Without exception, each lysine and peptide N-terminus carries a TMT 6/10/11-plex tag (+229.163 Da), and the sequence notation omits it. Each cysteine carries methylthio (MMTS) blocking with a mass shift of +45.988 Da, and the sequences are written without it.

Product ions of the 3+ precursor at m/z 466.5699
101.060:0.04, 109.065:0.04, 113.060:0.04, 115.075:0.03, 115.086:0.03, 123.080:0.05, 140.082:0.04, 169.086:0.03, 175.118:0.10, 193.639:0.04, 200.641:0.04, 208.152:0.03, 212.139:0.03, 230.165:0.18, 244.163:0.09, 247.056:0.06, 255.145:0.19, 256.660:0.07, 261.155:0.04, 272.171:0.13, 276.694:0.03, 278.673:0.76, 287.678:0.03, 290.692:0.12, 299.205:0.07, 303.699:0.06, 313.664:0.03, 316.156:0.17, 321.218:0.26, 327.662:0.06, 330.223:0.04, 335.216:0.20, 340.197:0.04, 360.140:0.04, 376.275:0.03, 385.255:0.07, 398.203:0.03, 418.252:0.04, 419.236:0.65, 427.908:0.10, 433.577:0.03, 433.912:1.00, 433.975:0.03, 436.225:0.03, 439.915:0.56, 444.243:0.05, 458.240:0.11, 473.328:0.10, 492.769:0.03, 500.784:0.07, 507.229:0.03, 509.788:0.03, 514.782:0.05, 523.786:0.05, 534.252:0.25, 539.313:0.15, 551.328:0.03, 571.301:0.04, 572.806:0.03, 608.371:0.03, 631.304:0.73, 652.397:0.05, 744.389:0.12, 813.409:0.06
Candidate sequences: {"RTS[Phospho]LPCIPR": "98%"}
Calculated monoisotopic mass: 1396.6923 Da | Precursor mass error: -3.2 ppm | Explained intensity: 55% | Bonds covered: 8 of 8 | From protein: cGMP-inhibited 3',5'-cyclic phosphodiesterase 3A (Pde3a, Q9Z0X4) | Position in protein: 308-316 | Order not fixed by the main ion series: none
Fragment ions:
175.118 → y1
272.171 → y2
385.255 → y3
534.252 → y4
631.304 → y5
316.156 → y5++
744.389 → y6
193.639 → b1++
244.163 → b2++
327.662 → b3++
507.229 → b6++
255.145 → y2-NH3
813.409 → y7-H3PO4
278.673 → b3-H3PO4++
335.216 → b4-H3PO4++
458.240 → b6-H3PO4++
514.782 → b7-H3PO4++
433.912 → p-H3PO4+++
247.056 → int. PC
360.140 → int. LPC

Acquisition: organism=Mus musculus. Recorded for this sample: strain: C57BL/6J; material: quadriceps muscle; extract: TiO2 phosphopeptide enrichment (acetyl-lysine flow-through); sex: female; mixed groups: young, aged, aged + Corylin, pooled reference. The protease used was trypsin. MS instrument: Orbitrap Fusion Lumos.